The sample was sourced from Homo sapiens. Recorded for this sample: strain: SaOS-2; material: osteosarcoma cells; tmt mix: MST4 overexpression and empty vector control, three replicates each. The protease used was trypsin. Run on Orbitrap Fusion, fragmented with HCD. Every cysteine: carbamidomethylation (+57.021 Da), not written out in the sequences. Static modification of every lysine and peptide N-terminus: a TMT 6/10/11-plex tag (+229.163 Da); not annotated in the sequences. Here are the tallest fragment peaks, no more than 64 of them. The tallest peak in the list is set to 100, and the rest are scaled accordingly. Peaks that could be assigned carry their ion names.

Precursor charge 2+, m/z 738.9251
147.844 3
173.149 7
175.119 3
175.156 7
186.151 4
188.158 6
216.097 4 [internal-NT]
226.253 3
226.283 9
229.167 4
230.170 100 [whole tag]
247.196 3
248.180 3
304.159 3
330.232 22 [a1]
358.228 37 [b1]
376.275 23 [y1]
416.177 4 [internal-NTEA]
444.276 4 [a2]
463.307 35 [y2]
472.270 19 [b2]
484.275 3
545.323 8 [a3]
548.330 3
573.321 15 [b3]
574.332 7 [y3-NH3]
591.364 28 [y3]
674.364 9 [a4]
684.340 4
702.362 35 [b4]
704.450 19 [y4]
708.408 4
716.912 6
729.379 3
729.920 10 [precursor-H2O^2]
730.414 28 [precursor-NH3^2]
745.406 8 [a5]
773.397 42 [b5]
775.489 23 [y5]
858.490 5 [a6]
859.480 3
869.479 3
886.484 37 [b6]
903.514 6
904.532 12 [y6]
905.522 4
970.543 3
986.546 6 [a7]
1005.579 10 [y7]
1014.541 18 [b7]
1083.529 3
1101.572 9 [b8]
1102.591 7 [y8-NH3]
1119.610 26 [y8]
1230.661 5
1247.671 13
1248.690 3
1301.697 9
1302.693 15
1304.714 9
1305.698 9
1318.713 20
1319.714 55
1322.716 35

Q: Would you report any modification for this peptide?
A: No.

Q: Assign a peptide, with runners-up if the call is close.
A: QNTEALQSK
Assignment confidence: 0.99

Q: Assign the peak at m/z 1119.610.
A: The annotation at m/z 1119.610 is y8, which stands for the last 8 residues (NTEALQSK), charge 1+.

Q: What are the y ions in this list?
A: y1, y2, y3, y4, y5, y6, y7 and y8.

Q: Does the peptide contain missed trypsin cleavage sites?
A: No site was missed.

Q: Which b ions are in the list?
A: b1, b2, b3, b4, b5, b6, b7 and b8.